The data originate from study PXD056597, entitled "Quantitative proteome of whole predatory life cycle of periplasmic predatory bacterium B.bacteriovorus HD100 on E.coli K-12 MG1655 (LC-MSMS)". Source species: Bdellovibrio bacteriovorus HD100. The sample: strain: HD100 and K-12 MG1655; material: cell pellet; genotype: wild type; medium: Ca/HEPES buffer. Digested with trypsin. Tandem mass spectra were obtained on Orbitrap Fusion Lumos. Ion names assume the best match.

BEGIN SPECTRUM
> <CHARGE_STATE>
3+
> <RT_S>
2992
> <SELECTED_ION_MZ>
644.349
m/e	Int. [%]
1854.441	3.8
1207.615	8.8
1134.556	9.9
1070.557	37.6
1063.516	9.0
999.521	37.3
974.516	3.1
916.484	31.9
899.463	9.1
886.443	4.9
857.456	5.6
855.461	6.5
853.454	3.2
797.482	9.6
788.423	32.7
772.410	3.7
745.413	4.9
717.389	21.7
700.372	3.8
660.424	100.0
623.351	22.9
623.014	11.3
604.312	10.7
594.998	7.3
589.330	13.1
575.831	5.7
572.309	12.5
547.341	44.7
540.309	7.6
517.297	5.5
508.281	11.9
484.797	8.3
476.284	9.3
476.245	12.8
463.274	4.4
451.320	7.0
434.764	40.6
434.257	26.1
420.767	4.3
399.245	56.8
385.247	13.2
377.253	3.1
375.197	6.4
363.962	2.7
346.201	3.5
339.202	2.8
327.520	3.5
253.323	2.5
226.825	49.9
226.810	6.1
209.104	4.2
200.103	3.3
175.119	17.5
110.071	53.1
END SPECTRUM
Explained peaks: [(660.424, "b3"), (399.245, "b4++"), (110.071, "imm(H)"), (547.341, "b2"), (434.764, "b5++"), (1070.557, "y10-CH4SO"), (999.521, "y9-CH4SO"), (788.423, "y7"), (916.484, "y8"), (434.257, "b1"), (623.351, "precursor-CH4SO+++ isotope"), (717.389, "y6"), (175.119, "y1"), (589.330, "y5"), (476.245, "y4"), (572.309, "b7++"), (508.281, "b6++"), (623.014, "precursor-CH4SO+++"), (1134.556, "y10"), (797.482, "b4"), (899.463, "y8-NH3"), (1063.516, "y9"), (1207.615, "y11-CH4SO"), (375.197, "y3"), (209.104, "internal HA"), (200.103, "internal QA")]
Likeliest peptide: [TMTpro]-EILHAM[Oxidation]QAQITAER - 0.99
Modifications: a TMTpro tag on the N-terminus and oxidation on M6
Chemical formula: C76[13C]7H140N22[15N]2O26S
Protein: Putative membrane protein with protease subunit (Bd2675, Q6MJU3)
Taxon: Bdellovibrio bacteriovorus
Neutral mass: 1930.025 Da